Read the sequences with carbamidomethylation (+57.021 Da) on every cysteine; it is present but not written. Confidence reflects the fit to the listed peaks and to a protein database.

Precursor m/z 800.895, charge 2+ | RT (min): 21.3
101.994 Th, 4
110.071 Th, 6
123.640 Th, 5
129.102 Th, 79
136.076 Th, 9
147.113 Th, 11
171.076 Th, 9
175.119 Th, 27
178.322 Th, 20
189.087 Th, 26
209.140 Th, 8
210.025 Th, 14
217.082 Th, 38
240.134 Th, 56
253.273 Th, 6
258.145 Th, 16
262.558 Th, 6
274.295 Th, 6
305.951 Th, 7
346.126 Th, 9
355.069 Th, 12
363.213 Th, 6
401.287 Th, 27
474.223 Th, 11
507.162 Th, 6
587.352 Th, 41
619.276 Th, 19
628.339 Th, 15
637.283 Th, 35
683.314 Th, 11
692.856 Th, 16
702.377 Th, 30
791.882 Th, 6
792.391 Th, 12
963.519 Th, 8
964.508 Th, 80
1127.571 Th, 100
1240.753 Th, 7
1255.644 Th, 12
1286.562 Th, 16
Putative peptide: SEEKYYVDADLLR (0.99)
PTMs: none; Chemical formula: C71H109N17O25; Backbone bonds with an ion: 8 of 12; Measured neutral mass: 1599.775 Da; Order not fixed by the main ion series: S1-E2, Y6-V7, A9-D10
Peak annotations:
136.08,immonium Y
175.12,y(1)
189.09,a(2)
217.08,b(2)
240.13,EK-H2O internal
258.15,EK internal
346.13,b(3)
401.29,y(3)
474.22,b(4)
587.35,y(5)
619.28,b(5)-H2O
628.34,y(10)++
637.28,b(5)
692.86,y(11)++
702.38,y(6)
791.88,p-H2O++
792.39,p-NH3++
964.51,y(8)
1127.57,y(9)

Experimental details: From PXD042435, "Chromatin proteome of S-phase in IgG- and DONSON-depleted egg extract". Organism: Xenopus laevis. The sample: material: egg extract replicating chromatin; fraction: band 08. The digesting enzyme was trypsin. Instrument of acquisition: Orbitrap Fusion Lumos.